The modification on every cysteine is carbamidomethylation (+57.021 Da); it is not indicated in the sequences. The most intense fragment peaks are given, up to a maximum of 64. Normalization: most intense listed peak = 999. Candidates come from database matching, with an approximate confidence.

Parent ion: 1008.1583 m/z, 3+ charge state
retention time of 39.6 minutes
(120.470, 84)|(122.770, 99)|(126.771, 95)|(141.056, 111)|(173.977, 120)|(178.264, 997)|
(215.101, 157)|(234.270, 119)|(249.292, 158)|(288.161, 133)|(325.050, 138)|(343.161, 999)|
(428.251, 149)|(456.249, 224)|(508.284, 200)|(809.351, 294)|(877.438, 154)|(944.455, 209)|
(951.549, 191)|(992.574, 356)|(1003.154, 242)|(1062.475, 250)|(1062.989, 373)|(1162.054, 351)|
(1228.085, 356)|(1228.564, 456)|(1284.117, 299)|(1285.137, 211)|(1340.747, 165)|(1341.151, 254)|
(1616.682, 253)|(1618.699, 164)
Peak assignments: 215.101 [b2] | 343.161 [b3] | 428.251 [a4] | 456.249 [b4] | 508.284 [int(PAGGPK)] | 992.574 [b20-NH3²⁺] | 1062.475 [y20²⁺] | 1162.054 [y22²⁺] | 1284.117 [y24²⁺] | 1616.682 [y14]
ID: VDQIIMAKPAGGPKPPSGKKDWDDDQND (0.60)

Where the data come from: Sampled organism(s): Mus musculus. Conditions of this sample: material: testis; time: adult; extract: 80S ribosome (monosome) proteins. The proteins had been digested by trypsin. MS instrument: Orbitrap Fusion Lumos | fragmentation: HCD.